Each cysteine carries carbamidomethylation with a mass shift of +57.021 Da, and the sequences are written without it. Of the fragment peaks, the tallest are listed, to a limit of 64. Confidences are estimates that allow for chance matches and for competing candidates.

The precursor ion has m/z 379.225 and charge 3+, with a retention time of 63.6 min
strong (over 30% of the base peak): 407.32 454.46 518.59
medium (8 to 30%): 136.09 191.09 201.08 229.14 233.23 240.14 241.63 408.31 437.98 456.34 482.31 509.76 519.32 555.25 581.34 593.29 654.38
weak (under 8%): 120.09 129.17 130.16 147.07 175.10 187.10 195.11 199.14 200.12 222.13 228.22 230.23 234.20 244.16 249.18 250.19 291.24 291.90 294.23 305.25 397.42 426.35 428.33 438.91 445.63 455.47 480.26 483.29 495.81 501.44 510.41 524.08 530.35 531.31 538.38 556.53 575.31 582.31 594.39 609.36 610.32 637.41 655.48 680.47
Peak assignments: 175.10 [y1] | 201.08 [a2] | 229.14 [b2] | 241.63 [y4^2] | 291.24 [y5^2] | 294.23 [y2-H2O] | 454.46 [y8^2] | 456.34 [b4] | 482.31 [y4] | 483.29 [y4 13C] | 518.59 [y9^2] | 555.25 [b5] | 581.34 [y5] | 582.31 [y5 13C] | 654.38 [b6] | 655.48 [b6 13C] | 680.47 [y6]
Best match: VENIVVLGHR
Assignment confidence: 99%
Neutral mass: 1134.653 Da
Order taken from the database: N3-I4, L7-H9

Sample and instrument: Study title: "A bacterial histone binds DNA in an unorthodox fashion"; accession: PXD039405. Experimental condition: organism: Bdellovibrio bacteriovorus; material: cells; extract: sucrose gradient top fraction (soluble cytosolic proteins); method: LTQ Orbitrap Velos, CID, 120 min stepped gradient. The peptides come from proteins digested with trypsin. Peptides were fragmented with CID. Fragment masses are of low resolution, good to about 0.5 m/z.